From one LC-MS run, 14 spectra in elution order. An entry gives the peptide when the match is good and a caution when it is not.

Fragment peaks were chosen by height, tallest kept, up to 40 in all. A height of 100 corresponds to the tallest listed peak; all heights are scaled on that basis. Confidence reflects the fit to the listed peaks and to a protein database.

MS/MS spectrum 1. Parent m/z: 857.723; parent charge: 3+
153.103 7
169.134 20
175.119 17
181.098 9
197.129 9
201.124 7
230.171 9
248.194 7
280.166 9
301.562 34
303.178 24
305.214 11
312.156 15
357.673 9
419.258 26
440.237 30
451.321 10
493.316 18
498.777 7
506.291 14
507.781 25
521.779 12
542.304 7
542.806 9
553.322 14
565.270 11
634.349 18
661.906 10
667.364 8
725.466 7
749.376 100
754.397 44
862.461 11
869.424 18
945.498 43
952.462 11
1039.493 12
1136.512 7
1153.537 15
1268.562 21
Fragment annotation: b4 at 749.376; y6 at 754.397; b6-H3PO4 at 945.498; y3 at 440.237; b1 at 419.258; y2 at 303.178; y11-CH4SO at 1268.562; int(PV-CO) at 169.134; b3 at 634.349; y7 at 869.424; y1 at 175.119; int(PVD) at 312.156; y10-CH4SO at 1153.537; b2 at 506.291; y4 at 553.322; y9-CH4SO at 1039.493; y8-CH4SO at 952.462; cleaved tag at 305.214; b5 at 862.461; int(PV) at 197.129; y5 at 667.364
Best candidate: [TMTpro]-NSQDIT[Phospho]PVDNSM[Oxidation]DSNIHQR, 0.98
Formula: C94[13C]7H165N30[15N]2O42PS | Share of listed intensity explained: 69% | Cleavages seen: 12 of 18

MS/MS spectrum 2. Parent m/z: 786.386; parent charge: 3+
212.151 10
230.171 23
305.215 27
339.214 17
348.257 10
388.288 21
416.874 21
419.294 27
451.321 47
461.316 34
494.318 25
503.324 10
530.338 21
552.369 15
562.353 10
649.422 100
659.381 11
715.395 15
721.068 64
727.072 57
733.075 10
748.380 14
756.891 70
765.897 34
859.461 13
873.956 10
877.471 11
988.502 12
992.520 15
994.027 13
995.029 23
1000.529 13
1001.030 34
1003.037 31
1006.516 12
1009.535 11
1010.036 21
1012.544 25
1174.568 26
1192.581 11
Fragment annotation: y3 at 649.422; y1 at 451.321; b1 at 461.316; cleaved tag at 305.215; b8-H3PO4 at 1174.568; y6-H3PO4++ at 494.318; b2-H3PO4 at 530.338; y2 at 552.369; b5-H3PO4 at 859.461; b6-H3PO4 at 988.502; b3-H3PO4 at 659.381
Best candidate: [TMTpro]-RS[Phospho]EAEEGEVRT[Phospho]PTK[TMTpro], 0.60 or [TMTpro]-RSEAEEGEVRT[Phospho]PT[Phospho]K[TMTpro], 0.35
The doubt is over which residue is modified.

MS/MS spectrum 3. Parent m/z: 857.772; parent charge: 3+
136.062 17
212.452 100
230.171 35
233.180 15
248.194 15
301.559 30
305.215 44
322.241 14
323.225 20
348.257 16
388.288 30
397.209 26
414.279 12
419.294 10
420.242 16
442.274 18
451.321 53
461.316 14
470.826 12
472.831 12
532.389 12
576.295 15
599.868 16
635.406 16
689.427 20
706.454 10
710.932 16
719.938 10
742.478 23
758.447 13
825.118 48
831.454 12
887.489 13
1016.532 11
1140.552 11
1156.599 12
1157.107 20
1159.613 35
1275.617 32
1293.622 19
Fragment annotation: y1 at 451.321; precursor-H3PO4+++ at 825.118; cleaved tag at 305.215; b9-H3PO4 at 1275.617; b3 at 689.427; y5++ at 599.868; b1 at 461.316; b5-H3PO4 at 887.489; b4-H3PO4 at 758.447; a2 at 532.389; y3++ at 470.826; b6-H3PO4 at 1016.532
Best candidate: [TMTpro]-RVES[Phospho]EESGDEEGK[TMTpro]K[TMTpro], 0.75 or [TMTpro]-RVESEES[Phospho]GDEEGK[TMTpro]K[TMTpro], 0.15
The doubt is over which residue is modified.

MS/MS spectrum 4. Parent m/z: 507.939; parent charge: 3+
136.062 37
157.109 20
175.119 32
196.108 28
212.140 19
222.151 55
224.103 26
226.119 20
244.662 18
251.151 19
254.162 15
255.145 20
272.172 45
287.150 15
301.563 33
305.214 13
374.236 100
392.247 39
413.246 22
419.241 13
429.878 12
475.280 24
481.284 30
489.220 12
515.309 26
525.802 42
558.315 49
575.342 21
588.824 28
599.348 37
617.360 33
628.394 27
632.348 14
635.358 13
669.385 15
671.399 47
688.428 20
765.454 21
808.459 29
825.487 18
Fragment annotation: y4-NH3 at 558.315; y5-NH3 at 671.399; y2 at 272.172; y8++ at 525.802; b3-H3PO4 at 599.348; y1 at 175.119; y6-NH3 at 808.459; precursor-H3PO4+++ at 475.280; y6++ at 413.246; y4 at 575.342; y1-H2O at 157.109; y2-NH3 at 255.145; y5 at 688.428; y6 at 825.487; y2-H2O at 254.162; cleaved tag at 305.214
Best candidate: [TMTpro]-S[Phospho]PQHLFRPR, 0.99
Formula: C59[13C]7H106N19[15N]2O18P | Share of listed intensity explained: 41% | Cleavages seen: 6 of 8

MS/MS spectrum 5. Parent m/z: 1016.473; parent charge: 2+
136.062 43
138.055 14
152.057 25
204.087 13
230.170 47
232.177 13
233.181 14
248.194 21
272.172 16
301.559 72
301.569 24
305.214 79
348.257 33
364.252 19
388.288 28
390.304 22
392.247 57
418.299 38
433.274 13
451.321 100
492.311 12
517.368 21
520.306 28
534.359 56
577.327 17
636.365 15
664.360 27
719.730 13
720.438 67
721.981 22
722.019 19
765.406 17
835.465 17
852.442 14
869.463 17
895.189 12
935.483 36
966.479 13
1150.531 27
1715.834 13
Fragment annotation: y1 at 451.321; cleaved tag at 305.214; y3-CH4SO at 720.438; b1 at 392.247; y2-CH4SO at 534.359; b2 at 520.306; b9-H3PO4 at 1150.531; b4 at 664.360; a1 at 364.252; b3 at 577.327; b5 at 765.406; y4-CH4SO at 835.465; a4 at 636.365; b6 at 852.442; b7 at 966.479; a2 at 492.311
Best candidate: [TMTpro]-SQGSTSNS[Phospho]DWM[Oxidation]K[TMTpro], 0.98
Formula: C69[13C]14H133N18[15N]4O32PS | Share of listed intensity explained: 49% | Cleavages seen: 8 of 11

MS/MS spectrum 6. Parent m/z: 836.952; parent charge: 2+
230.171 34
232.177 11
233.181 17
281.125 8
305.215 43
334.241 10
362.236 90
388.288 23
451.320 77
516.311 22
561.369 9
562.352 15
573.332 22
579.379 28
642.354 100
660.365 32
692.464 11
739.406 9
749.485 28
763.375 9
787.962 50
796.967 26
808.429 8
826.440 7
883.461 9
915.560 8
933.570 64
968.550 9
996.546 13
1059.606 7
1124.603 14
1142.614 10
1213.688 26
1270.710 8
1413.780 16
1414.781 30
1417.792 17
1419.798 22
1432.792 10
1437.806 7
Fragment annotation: b5-H3PO4 at 642.354; b1 at 362.236; y1 at 451.320; y6 at 933.570; precursor-H3PO4++ at 787.962; cleaved tag at 305.215; y4 at 749.485; y2 at 579.379; y10-H3PO4 at 1213.688; b4 at 573.332; b3 at 516.311; y2-NH3 at 562.352; b10-H3PO4 at 1124.603; b9-H3PO4 at 996.546; y3 at 692.464; a1 at 334.241; b8-H3PO4 at 883.461; y2-H2O at 561.369; b6-H3PO4 at 739.406; y6-H2O at 915.560; y8-H3PO4 at 1059.606; b7-H3PO4 at 826.440
Best candidate: [TMTpro]-GPGGS[Phospho]PSGLQK[TMTpro], 0.90 or [TMTpro]-GPGGSPS[Phospho]GLQK[TMTpro], 0.10
The doubt is over which residue is modified.
Formula: C57[13C]14H120N15[15N]4O24P | Share of listed intensity explained: 69% | Cleavages seen: 8 of 10

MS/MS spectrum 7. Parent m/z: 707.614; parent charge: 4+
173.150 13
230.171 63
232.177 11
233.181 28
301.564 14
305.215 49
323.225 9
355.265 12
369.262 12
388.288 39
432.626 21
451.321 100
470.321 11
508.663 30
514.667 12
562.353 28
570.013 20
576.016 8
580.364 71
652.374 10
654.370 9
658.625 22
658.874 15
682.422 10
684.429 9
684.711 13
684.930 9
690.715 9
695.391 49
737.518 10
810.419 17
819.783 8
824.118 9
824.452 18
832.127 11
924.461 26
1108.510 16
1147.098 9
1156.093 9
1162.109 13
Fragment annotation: y1 at 451.321; y2 at 580.364; cleaved tag at 305.215; y3 at 695.391; y2-H2O at 562.353; y5 at 924.461; y4 at 810.419; y7-H3PO4 at 1108.510; b1++ at 369.262; b1 at 737.518
Best candidate: [TMTpro]-K[TMTpro]K[TMTpro]GS[Phospho]LDS[Phospho]DNDDEK[TMTpro], 0.99
Formula: C89[13C]28H197N21[15N]8O45P2 | Share of listed intensity explained: 44% | Cleavages seen: 6 of 12

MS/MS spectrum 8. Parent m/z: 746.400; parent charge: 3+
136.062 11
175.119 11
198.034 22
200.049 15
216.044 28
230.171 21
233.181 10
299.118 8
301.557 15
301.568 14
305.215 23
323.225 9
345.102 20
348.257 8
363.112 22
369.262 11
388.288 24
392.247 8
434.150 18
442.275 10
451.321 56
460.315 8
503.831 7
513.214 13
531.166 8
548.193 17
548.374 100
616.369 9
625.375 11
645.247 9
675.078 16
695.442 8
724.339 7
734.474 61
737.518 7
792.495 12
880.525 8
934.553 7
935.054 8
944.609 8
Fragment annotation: y2 at 548.374; y1 at 451.321; cleaved tag at 305.215; y4 at 792.495; b1++ at 369.262; y3 at 695.442; b3-H3PO4++ at 460.315; b4-H3PO4++ at 503.831; b1 at 737.518
Best candidate: [TMTpro]-K[TMTpro]IS[Phospho]SSSS[Phospho]PFPK[TMTpro], 0.65 or [TMTpro]-K[TMTpro]IS[Phospho]SSS[Phospho]SPFPK[TMTpro], 0.15 or [TMTpro]-K[TMTpro]IS[Phospho]SS[Phospho]SSPFPK[TMTpro], 0.10
The doubt is over which residue is modified.

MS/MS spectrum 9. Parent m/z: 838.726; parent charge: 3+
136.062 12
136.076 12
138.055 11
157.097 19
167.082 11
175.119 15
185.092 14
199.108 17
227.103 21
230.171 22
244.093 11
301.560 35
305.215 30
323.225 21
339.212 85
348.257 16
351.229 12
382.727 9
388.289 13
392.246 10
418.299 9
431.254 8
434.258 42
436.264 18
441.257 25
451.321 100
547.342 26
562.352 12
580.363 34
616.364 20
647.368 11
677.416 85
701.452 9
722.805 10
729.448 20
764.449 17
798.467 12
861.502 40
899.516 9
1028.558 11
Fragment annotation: y1 at 451.321; y3++ at 339.212; y3 at 677.416; b1 at 434.258; y5 at 861.502; y2 at 580.363; cleaved tag at 305.215; b2 at 547.342; int(EP) at 227.103; b4-H3PO4 at 729.448; b3-H3PO4 at 616.364; int(PS-CO) at 157.097; int(EP-CO) at 199.108; y4 at 764.449; int(PS) at 185.092; y2-H2O at 562.352; int(NE) at 244.093; int(PS-H2O) at 167.082; y4++ at 382.727; y5++ at 431.254
Best candidate: [TMTpro]-ELS[Phospho]LS[Phospho]TEEGNEPSPEK[TMTpro], 0.50 or [TMTpro]-ELS[Phospho]LST[Phospho]EEGNEPSPEK[TMTpro], 0.35 or [TMTpro]-ELSLS[Phospho]T[Phospho]EEGNEPSPEK[TMTpro], 0.10
The doubt is over which residue is modified.

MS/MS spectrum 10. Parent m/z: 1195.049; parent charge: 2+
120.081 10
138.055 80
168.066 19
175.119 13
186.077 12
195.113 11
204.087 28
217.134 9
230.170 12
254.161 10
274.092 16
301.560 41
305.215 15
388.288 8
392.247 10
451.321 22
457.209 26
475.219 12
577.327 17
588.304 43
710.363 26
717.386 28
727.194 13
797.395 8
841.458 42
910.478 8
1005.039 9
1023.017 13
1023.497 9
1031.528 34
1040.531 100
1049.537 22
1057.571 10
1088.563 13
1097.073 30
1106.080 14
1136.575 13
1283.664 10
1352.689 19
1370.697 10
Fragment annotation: y5 at 588.304; y7 at 841.458; b5-H3PO4 at 717.386; int(PPFD) at 457.209; int(PRPPFD) at 710.363; b3 at 577.327; cleaved tag at 305.215; b16-H3PO4++ at 1023.017; y10-H3PO4 at 1136.575; b8-H3PO4 at 1057.571; b1 at 392.247; b10-H3PO4 at 1283.664; F immonium at 120.081; y8-H3PO4 at 910.478
Best candidate: [TMTpro]-SGQAS[Phospho]PSRPES[Phospho]PRPPFDL, 0.85 or [TMTpro]-SGQASPS[Phospho]RPES[Phospho]PRPPFDL, 0.05
The doubt is over which residue is modified.
Formula: C91[13C]7H156N26[15N]2O37P2 | Share of listed intensity explained: 32% | Cleavages seen: 4 of 17

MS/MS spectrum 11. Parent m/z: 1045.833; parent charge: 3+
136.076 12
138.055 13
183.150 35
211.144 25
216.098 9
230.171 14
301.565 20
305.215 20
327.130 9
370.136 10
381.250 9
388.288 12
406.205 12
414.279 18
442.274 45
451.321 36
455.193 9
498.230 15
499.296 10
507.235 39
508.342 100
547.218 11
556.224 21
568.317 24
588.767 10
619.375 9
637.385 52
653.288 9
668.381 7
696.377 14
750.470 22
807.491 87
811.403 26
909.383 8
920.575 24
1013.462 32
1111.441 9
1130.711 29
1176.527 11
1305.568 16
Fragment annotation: y2 at 508.342; y5 at 807.491; y3 at 637.385; b1 at 442.274; b8-H3PO4++ at 507.235; y1 at 451.321; int(PL-CO) at 183.150; b8-H3PO4 at 1013.462; y8 at 1130.711; b6-H3PO4 at 811.403; int(PL) at 211.144; b3-H3PO4 at 568.317; y6 at 920.575; y4 at 750.470; b8++ at 556.224; cleaved tag at 305.215; a1 at 414.279; b10-H3PO4 at 1305.568; b5-H3PO4 at 696.377; Y immonium at 136.076; b6-H3PO4++ at 406.205; b9-H3PO4 at 1176.527; b8-H2O++ at 547.218; b2 at 499.296; b9-H3PO4++ at 588.767; b10-H3PO4++ at 653.288; int(PLLG) at 381.250; y3-H2O at 619.375; b8 at 1111.441; int(NT) at 216.098; b6++ at 455.193; b6 at 909.383
Best candidate: [TMTpro]-HGS[Phospho]GADSDYENTQSGDPLLGLEGK[TMTpro], 0.99
Formula: C117[13C]14H206N31[15N]4O51P | Share of listed intensity explained: 89% | Cleavages seen: 11 of 23

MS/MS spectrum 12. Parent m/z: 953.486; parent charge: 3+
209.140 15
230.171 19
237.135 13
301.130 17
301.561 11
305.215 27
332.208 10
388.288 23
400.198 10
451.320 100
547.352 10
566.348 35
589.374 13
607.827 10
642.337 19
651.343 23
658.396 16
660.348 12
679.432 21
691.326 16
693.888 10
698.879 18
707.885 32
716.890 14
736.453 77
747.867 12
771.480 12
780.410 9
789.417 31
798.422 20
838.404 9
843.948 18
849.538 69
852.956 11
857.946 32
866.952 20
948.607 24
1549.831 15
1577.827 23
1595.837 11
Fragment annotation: y1 at 451.320; y4 at 736.453; y5 at 849.538; y2 at 566.348; y12++ at 857.946; cleaved tag at 305.215; y6 at 948.607; y3 at 679.432; b3-H3PO4 at 658.396; int(HV-CO) at 209.140; b11-H3PO4++ at 716.890; int(HV) at 237.135; b2 at 589.374; b10-H3PO4++ at 660.348; b4-H3PO4 at 771.480; b12-H3PO4++ at 838.404
Best candidate: [TMTpro]-QRS[Phospho]LSTSGESLY[Phospho]HVLGLDK[TMTpro], 0.50 or [TMTpro]-QRSLS[Phospho]TSGESLY[Phospho]HVLGLDK[TMTpro], 0.10 or [TMTpro]-QRSLSTS[Phospho]GESLY[Phospho]HVLGLDK[TMTpro], 0.10 or [TMTpro]-QRSLSTSGES[Phospho]LY[Phospho]HVLGLDK[TMTpro], 0.10 or something unlisted, 0.20
The doubt is over which residue is modified.

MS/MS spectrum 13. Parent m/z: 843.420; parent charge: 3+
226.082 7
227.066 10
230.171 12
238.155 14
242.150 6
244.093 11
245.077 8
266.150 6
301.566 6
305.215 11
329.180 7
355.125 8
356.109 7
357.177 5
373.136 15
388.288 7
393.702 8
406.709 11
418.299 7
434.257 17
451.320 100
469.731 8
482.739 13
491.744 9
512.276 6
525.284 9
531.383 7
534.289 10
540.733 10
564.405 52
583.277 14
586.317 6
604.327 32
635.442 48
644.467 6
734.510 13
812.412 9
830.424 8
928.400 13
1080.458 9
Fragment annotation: y1 at 451.320; y2 at 564.405; y3 at 635.442; b3-H3PO4 at 604.327; b1 at 434.257; int(QDE) at 373.136; b5 at 928.400; y4 at 734.510; cleaved tag at 305.215; int(QD) at 244.093; int(DE-H2O) at 227.066; int(QDE-H2O) at 355.125; b5-H3PO4 at 830.424; int(DE) at 245.077; int(IQ) at 242.150; int(IQD) at 357.177
Best candidate: [TMTpro]-ETS[Phospho]PETS[Phospho]LIQDEVALK[TMTpro], 0.60 or [TMTpro]-ETS[Phospho]PET[Phospho]SLIQDEVALK[TMTpro], 0.15 or [TMTpro]-ET[Phospho]SPETS[Phospho]LIQDEVALK[TMTpro], 0.10 or something unlisted, 0.15
The doubt is over which residue is modified.

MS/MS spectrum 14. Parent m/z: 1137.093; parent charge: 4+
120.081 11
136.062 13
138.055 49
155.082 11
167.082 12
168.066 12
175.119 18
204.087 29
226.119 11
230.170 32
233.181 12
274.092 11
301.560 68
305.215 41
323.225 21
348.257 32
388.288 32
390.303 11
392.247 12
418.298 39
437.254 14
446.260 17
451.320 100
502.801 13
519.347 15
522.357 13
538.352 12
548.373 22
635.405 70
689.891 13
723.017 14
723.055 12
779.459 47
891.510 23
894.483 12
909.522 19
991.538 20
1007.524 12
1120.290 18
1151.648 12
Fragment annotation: y1 at 451.320; y3 at 635.405; y5 at 779.459; cleaved tag at 305.215; b1 at 418.298; b6-H2O at 891.510; y7 at 991.538; b6 at 909.522; b2 at 519.347; y16-H3PO4++ at 1007.524; b8 at 1151.648; y2 at 538.352; y6 at 894.483; a1 at 390.303
Best candidate: [TMTpro]-LTTSTTIENIEITIK[TMTpro]S[Phospho]PERTEEVLS[Phospho]PDGSPSK[TMTpro], 0.65 or [TMTpro]-LTTSTTIENIEITIK[TMTpro]S[Phospho]PERT[Phospho]EEVLSPDGSPSK[TMTpro], 0.10 or [TMTpro]-LTTSTTIENIEIT[Phospho]IK[TMTpro]SPERTEEVLS[Phospho]PDGSPSK[TMTpro], 0.05 or something unlisted, 0.20
The doubt is over which residue is modified.

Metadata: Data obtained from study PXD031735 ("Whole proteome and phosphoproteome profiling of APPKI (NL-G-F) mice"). In terms of species, the sample is from Mus musculus. The sample: material: brain. Enzymatic digestion was performed using trypsin. Run on Q Exactive HF, fragmented with HCD.